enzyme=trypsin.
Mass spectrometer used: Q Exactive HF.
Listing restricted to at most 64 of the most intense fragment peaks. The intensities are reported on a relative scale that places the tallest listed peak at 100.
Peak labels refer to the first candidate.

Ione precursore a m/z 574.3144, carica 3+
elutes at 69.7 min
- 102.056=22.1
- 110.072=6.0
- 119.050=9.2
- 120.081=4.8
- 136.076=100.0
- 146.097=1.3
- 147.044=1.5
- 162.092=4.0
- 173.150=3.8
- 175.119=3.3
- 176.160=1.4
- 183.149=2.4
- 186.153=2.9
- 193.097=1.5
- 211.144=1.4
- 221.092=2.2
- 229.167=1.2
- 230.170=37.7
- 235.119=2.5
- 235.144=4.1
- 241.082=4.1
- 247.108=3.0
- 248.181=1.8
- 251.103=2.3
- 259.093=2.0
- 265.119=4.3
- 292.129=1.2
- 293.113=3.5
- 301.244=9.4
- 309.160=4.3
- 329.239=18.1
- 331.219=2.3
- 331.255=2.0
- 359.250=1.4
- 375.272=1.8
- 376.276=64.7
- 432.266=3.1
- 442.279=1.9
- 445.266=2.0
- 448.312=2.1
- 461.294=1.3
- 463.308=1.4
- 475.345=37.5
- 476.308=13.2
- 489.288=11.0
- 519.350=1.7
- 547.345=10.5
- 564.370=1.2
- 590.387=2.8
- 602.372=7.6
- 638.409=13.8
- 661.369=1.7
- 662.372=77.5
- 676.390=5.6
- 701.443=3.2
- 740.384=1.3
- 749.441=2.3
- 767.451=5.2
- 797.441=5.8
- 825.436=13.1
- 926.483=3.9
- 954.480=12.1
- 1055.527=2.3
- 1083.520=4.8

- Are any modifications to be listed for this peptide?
  Yes, record a TMT 6/10/11-plex tag on the N-terminus and a TMT 6/10/11-plex tag on K10.

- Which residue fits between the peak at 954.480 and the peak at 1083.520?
  Here the gap is 129.040, a match for glutamate (E) with its residue mass of 129.043.

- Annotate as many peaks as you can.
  [(376.276, "y1"), (475.345, "y2"), (638.409, "y3"), (767.451, "y4"), (329.239, "b1"), (476.308, "b2"), (547.345, "b3"), (662.372, "b4"), (825.436, "b5"), (954.480, "b6"), (1083.520, "b7"), (359.250, "y1-NH3"), (749.441, "y4-H2O"), (301.244, "a1"), (448.312, "a2"), (519.350, "a3"), (797.441, "a5"), (926.483, "a6"), (1055.527, "a7"), (241.082, "int EE-H2O"), (259.093, "int EE"), (265.119, "int YE-CO"), (293.113, "int YE"), (102.056, "immonium E"), (120.081, "immonium F"), (136.076, "immonium Y"), (230.170, "tag ion")]

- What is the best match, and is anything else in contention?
  (+229.16)-VFADYEEYVK(+229.16)
Probability: 99%
Lower-ranked matches: none in contention

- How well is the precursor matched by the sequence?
  theoretical_mz=574.3115; error=+5.1 ppm.

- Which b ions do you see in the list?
  b1, b2, b3, b4, b5, b6 and b7.